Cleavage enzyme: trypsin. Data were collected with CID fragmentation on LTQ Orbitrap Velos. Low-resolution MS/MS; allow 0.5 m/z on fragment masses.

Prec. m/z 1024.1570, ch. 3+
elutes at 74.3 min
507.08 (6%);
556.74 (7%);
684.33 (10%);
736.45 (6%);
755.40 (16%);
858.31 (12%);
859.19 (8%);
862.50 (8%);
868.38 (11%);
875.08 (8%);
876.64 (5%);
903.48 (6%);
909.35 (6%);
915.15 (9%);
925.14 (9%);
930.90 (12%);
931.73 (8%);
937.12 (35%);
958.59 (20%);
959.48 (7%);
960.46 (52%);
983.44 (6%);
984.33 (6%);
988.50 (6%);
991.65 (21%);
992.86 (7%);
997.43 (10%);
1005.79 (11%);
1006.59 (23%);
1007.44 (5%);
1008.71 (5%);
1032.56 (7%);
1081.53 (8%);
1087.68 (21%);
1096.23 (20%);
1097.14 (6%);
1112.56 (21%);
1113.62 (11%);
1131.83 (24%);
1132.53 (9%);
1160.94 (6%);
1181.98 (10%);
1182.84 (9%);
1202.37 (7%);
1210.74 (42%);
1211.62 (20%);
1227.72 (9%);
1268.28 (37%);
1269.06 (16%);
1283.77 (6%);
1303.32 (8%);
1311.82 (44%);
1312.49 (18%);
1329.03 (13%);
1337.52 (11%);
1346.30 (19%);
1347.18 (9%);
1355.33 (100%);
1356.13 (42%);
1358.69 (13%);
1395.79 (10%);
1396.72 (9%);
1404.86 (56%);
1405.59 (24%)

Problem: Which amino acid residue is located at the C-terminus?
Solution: Lysine [K].

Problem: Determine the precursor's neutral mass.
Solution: 3069.449 Da, which is the difference m/z − 1.00728 multiplied by 3.

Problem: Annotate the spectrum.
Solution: 684.33 y6 | 755.40 y7 | 868.38 y8 | 1112.56 y10 | 556.74 y10 2+ | 1227.72 y11 | 915.15 y17 2+ | 958.59 y18 2+ | 1096.23 y20 2+ | 1131.83 y21 2+ | 1181.98 y22 2+ | 1210.74 y23 2+ | 1268.28 y24 2+ | 1311.82 y25 2+ | 1355.33 y26 2+ | 1404.86 y27 2+ | 937.12 y27 3+ | 997.43 y9-H2O | 1395.79 y27-H2O 2+ | 862.50 b9-H2O | 858.31 y16 2+ or b17 2+ | 1113.62 y10 isotope

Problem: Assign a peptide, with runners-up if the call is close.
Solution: VYVSSDGTAQFSISNSAEDPFIAIHAESK
Estimated confidence: 99%

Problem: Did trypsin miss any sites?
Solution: No, none.

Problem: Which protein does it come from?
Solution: Pancreatic alpha-amylase (AMY2, P00690), residues 482 to 510 (shared; other genes: 18).

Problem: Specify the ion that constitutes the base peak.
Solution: m/z 1355.33 represents y26 2+, namely the last 26 residues (SSDGTAQFSISNSAEDPFIAIHAESK), charge 2+.